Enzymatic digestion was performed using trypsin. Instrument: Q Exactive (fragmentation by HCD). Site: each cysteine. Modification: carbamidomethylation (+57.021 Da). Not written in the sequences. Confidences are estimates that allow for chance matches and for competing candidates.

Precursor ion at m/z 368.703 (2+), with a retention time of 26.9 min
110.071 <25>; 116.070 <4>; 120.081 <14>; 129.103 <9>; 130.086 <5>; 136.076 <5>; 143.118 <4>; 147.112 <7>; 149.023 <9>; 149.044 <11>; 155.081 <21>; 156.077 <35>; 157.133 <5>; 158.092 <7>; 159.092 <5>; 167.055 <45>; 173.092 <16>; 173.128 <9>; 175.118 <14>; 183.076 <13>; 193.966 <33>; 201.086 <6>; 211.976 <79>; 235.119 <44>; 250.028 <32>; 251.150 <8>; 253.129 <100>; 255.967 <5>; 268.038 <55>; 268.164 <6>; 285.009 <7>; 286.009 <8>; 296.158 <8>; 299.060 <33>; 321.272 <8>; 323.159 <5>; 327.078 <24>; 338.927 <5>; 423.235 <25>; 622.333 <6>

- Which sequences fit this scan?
  EALGLPH
Reliability: 95%
Competing matches: nothing close

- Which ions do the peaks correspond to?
  110.071: imm H, 156.077: y1, 173.092: a2, 183.076: b2-H2O, 201.086: b2, 235.119: y2-H2O, 253.129: y2, 268.164: int(GLP), 296.158: b3-H2O, 423.235: y4